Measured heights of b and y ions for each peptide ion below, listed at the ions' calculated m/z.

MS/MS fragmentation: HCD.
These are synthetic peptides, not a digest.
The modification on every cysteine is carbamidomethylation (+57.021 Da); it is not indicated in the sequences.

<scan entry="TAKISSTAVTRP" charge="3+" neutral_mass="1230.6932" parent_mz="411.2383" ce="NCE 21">
<mzs>173.092 236.648 272.166 272.172 322.690 373.219 472.288 543.325 558.822 588.335 689.383 760.420</mzs>
<intensities>18 21 20 20 11 97 100 51 11 19 27 37</intensities>
<annotation>"b2" "y4^2" "y5^2" "y2" "y6^2" "y3" "y4" "y5" "b11^2" "b6" "b7" "b8"</annotation>
</scan>

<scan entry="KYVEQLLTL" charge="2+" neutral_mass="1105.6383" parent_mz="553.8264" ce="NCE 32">
<mzs>132.102 233.150 292.166 324.671 346.234 381.213 391.234 488.279 520.277 648.335 761.419 874.503 975.551</mzs>
<intensities>38 100 4 8 2 2 11 13 7 40 79 47 11</intensities>
<annotation>"y1" "y2" "b2" "b5^2" "y3" "b6^2" "b3" "b8^2" "b4" "b5" "b6" "b7" "b8"</annotation>
</scan>

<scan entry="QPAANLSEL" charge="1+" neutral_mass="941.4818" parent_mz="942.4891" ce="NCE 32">
<mzs>226.119 261.145 297.156 348.177 368.193 482.236 575.304 595.320 646.341 682.352 811.394 814.430</mzs>
<intensities>47 11 100 28 46 62 14 57 29 30 87 37</intensities>
<annotation>"b2" "y2" "b3" "y3" "b4" "b5" "y5" "b6" "y6" "b7" "b8" "y8"</annotation>
</scan>

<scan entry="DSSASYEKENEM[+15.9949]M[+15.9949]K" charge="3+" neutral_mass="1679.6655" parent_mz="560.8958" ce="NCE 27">
<mzs>147.113 203.066 290.098 294.148 361.135 441.184 448.167 471.207 535.728 570.226 617.260 660.776 684.269 696.294 739.811 783.327 813.312 941.407</mzs>
<intensities>1 27 4 1 3 3 1 5 9 2 21 78 3 52 100 4 4 3</intensities>
<annotation>"y1" "b2" "b3" "y2" "b4" "y3" "b5" "y7^2" "y8^2" "y4" "y9^2" "y10^2" "y5" "y11^2" "y12^2" "y13^2" "y6" "y7"</annotation>
</scan>

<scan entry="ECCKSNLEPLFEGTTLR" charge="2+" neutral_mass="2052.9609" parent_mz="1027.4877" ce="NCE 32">
<mzs>175.119 288.203 290.081 389.251 450.111 490.298 547.320 578.206 665.238 676.362 779.281 802.936 823.431 882.951 892.365 936.515 962.966 1021.408 1033.568 1162.610 1231.545 1275.694 1389.737 1476.769 1604.864 1764.895</mzs>
<intensities>19 2 10 3 6 2 21 2 5 10 4 4 10 4 4 4 2 5 100 31 1 13 15 29 4 1</intensities>
<annotation>"y1" "y2" "b2" "y3" "b3" "y4" "y5" "b4" "b5" "y6" "b6" "y14^2" "y7" "y15^2" "b7" "y8" "y16^2" "b8" "y9" "y10" "b10" "y11" "y12" "y13" "y14" "y15"</annotation>
</scan>

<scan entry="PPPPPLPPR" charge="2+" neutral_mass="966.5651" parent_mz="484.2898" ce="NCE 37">
<mzs>175.119 195.113 272.172 290.184 292.166 338.711 369.224 387.237 435.763 482.309 579.361 676.414 773.467 870.520</mzs>
<intensities>13 31 3 24 1 100 28 51 25 6 69 78 91 18</intensities>
<annotation>"y1" "b2" "y2" "y5^2" "b3" "y6^2" "y3" "y7^2" "y8^2" "y4" "y5" "y6" "y7" "y8"</annotation>
</scan>

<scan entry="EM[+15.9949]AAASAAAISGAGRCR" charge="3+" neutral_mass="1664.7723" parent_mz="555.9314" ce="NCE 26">
<mzs>175.119 277.085 348.122 382.185 419.159 438.727 474.246 509.764 545.283 588.799 624.317 659.836 695.354 746.338 768.872</mzs>
<intensities>1 6 3 1 2 1 5 11 20 77 100 51 93 1 2</intensities>
<annotation>"y1" "b2" "b3" "y7^2" "b4" "y8^2" "y9^2" "y10^2" "y11^2" "y12^2" "y13^2" "y14^2" "y15^2" "b16^2" "y16^2"</annotation>
</scan>

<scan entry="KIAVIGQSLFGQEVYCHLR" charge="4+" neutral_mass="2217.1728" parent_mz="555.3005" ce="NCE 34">
<mzs>175.119 242.186 288.203 291.702 313.223 374.682 399.248 412.292 424.216 425.262 436.877 488.737 525.376 581.277 582.397 585.293 654.811 710.456 711.353 748.356 754.869 797.488 847.409 847.424 910.572 976.467 1104.526 1161.547</mzs>
<intensities>37 8 23 5 7 9 5 46 6 22 3 9 41 61 13 52 75 17 12 100 11 27 51 51 9 51 3 19</intensities>
<annotation>"y1" "b2" "y2" "b6^2" "b3" "y5^2" "b8^2" "b4" "y6^2" "y3" "y10^3" "y7^2" "b5" "y9^2" "b6" "y4" "y10^2" "b7" "y11^2" "y5" "y12^2" "b8" "y14^2" "y6" "b9" "y7" "y8" "y9"</annotation>
</scan>

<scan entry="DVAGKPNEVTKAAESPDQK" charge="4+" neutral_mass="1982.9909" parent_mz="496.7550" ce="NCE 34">
<mzs>147.113 215.103 244.129 275.171 286.140 487.251 505.255 537.775 547.953 566.960 570.306 574.283 590.639 651.830 703.326 708.852 749.381 757.378 774.363 845.400 973.495 1074.543</mzs>
<intensities>65 62 14 41 5 52 7 8 8 9 6 29 71 6 15 12 15 100 31 38 14 11</intensities>
<annotation>"y1" "b2" "y4^2" "y2" "b3" "y4" "y14^3" "y10^2" "y15^3" "y16^3" "b11^2" "y5" "y17^3" "y12^2" "y6" "y13^2" "b15^2" "y14^2" "y7" "y8" "y9" "y10"</annotation>
</scan>

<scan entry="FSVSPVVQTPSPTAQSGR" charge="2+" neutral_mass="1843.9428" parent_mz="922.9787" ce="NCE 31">
<mzs>175.119 232.140 235.108 319.172 334.176 421.208 447.231 501.254 518.261 518.268 617.329 712.878 716.369 756.394 803.401 844.456 900.453 945.504 1001.501 1129.560 1228.628 1327.689 1327.696 1424.749 1511.781</mzs>
<intensities>2 3 8 6 2 8 3 1 7 7 6 17 13 5 6 1 100 2 44 39 29 4 4 23 4</intensities>
<annotation>"y1" "y2" "b2" "y3" "b3" "b4" "y4" "y10^2" "b5" "y5" "b6" "y14^2" "y7" "y15^2" "y8" "b8" "y9" "b9" "y10" "y11" "y12" "b13" "y13" "y14" "y15"</annotation>
</scan>

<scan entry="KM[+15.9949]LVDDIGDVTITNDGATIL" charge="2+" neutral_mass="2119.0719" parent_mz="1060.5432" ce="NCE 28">
<mzs>132.102 245.186 346.234 488.290 602.300 603.317 703.362 709.366 718.344 766.387 804.410 823.901 831.428 852.411 887.930 888.450 938.454 994.996 1003.477 1102.545 1203.593 1316.677 1417.724</mzs>
<intensities>8 39 18 37 30 26 13 17 45 14 38 34 93 38 40 34 75 48 44 100 39 97 17</intensities>
<annotation>"y1" "y2" "y3" "b4" "b11^2" "b5" "y7" "b13^2" "b6" "b14^2" "y8" "b15^2" "b7" "b16^2" "b17^2" "b8" "b18^2" "b19^2" "b9" "b10" "b11" "b12" "b13"</annotation>
</scan>

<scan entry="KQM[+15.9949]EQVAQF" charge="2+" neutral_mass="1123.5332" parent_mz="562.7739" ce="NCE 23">
<mzs>166.086 257.161 294.145 331.152 365.182 380.687 404.196 416.205 464.250 480.234 533.239 592.309 661.297 721.352 760.366 831.403 868.387 959.461</mzs>
<intensities>41 2 59 8 27 42 6 83 6 65 6 2 28 2 96 100 1 36</intensities>
<annotation>"y1" "b2" "y2" "b5^2" "y3" "b6^2" "b3" "b7^2" "y4" "b8^2" "b4" "y5" "b5" "y6" "b6" "b7" "y7" "b8"</annotation>
</scan>

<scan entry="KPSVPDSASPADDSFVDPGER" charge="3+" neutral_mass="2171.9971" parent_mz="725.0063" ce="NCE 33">
<mzs>157.097 175.119 226.155 229.622 287.135 304.162 313.187 361.183 410.203 412.255 435.222 458.236 483.748 519.267 573.263 576.780 624.335 634.294 652.791 672.331 677.810 696.307 711.367 782.404 819.400 869.436 906.432 1021.458 1037.526 1136.485 1152.553 1207.523 1267.580 1304.575 1354.612</mzs>
<intensities>1 5 3 2 1 1 1 1 1 9 2 100 2 1 14 1 2 1 4 15 1 1 2 8 9 21 7 5 3 5 1 3 1 3 3</intensities>
<annotation>"b3^2" "y1" "b2" "y4^2" "y5^2" "y2" "b3" "y3" "y7^2" "b4" "b9^2" "y4" "b10^2" "b11^2" "y5" "b12^2" "b6" "b13^2" "y12^2" "y6" "b14^2" "y13^2" "b7" "b8" "y7" "b9" "y8" "y9" "b11" "y10" "b12" "y11" "b13" "y12" "b14"</annotation>
</scan>

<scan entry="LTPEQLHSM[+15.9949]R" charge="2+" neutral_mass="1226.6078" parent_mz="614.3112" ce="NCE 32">
<mzs>175.119 215.139 322.154 394.198 507.245 546.245 557.769 569.293 659.329 787.388 1013.483</mzs>
<intensities>11 11 8 7 100 18 10 7 11 10 20</intensities>
<annotation>"y1" "b2" "y2" "y6^2" "y8^2" "y4" "y9^2" "b5" "y5" "y6" "y8"</annotation>
</scan>